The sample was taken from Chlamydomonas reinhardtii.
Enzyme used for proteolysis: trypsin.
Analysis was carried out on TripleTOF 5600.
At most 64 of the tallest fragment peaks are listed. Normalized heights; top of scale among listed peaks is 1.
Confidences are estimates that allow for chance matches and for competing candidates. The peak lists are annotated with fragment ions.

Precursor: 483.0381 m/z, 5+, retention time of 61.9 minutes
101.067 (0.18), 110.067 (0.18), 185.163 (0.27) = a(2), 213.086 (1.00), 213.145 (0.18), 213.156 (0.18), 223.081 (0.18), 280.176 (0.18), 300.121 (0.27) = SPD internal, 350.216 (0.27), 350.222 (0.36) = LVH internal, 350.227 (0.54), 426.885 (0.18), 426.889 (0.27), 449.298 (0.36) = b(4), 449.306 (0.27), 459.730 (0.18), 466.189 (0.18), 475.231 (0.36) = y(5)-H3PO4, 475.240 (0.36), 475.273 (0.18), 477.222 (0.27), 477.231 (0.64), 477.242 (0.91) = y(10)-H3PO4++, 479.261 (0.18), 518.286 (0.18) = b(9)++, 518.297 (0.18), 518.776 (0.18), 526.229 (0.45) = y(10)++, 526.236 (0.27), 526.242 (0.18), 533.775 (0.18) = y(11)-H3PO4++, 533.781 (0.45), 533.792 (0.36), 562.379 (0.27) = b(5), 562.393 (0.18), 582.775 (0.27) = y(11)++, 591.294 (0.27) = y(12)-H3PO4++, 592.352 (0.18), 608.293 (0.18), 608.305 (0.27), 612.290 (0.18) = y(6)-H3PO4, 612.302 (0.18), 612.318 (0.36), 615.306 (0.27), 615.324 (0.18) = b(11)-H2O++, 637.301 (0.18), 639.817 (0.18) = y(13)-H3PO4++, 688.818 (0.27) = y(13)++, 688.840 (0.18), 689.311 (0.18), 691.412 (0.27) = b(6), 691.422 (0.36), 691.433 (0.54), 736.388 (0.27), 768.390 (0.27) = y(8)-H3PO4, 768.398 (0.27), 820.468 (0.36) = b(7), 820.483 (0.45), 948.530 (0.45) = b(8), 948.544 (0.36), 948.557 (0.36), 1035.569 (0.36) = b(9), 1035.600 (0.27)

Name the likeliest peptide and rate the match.
- VLVHIEEQSPDIGQGVHGMGT(+79.97)K - 98%

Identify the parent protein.
S-adenosylmethionine synthase (METM, A8HYU5), residues 95 to 116.

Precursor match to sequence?
The m/z should be 483.0343 in theory, so the error is +7.8 ppm.

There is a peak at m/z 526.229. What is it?
That's y(10)++ at m/z 526.229, in other words the last 10 residues (GQGVHGMGTK), charge 2+.